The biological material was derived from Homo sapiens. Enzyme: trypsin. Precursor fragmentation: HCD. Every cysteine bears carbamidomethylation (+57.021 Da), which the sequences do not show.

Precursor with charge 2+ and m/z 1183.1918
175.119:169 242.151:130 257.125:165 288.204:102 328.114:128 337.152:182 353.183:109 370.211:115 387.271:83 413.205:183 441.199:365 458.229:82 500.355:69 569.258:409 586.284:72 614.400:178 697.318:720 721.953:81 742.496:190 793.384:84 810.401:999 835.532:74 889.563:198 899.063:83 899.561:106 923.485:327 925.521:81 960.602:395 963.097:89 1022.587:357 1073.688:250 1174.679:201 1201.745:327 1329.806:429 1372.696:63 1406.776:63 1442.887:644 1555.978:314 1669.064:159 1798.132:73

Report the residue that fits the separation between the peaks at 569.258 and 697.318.
Difference 128.060, in line with glutamine (Q) (residue mass 128.059).

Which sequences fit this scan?
(-17.03)-QSELQQLILQQIAFKNLVLR 0.99

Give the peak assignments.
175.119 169 y1
242.151 130 int(LQ)
257.125 165 int(QQ)
288.204 102 y2
328.114 128 b3
337.152 182 n/a
353.183 109 n/a
370.211 115 int(LQQ)
387.271 83 y3
413.205 183 a4
441.199 365 b4
458.229 82 int(SELQ)
500.355 69 y4
569.258 409 b5
586.284 72 n/a
614.400 178 y5
697.318 720 b6
721.953 81 y12++
742.496 190 y6
793.384 84 n/a
810.401 999 b7
835.532 74 n/a
889.563 198 y7
899.063 83 y15++
899.561 106 y15++ M+1
923.485 327 b8
925.521 81 n/a
960.602 395 y8
963.097 89 y16++
1022.587 357 n/a
1073.688 250 y9
1174.679 201 prec-NH3++
1201.745 327 y10
1329.806 429 y11
1372.696 63 n/a
1406.776 63 n/a
1442.887 644 y12
1555.978 314 y13
1669.064 159 y14
1798.132 73 n/a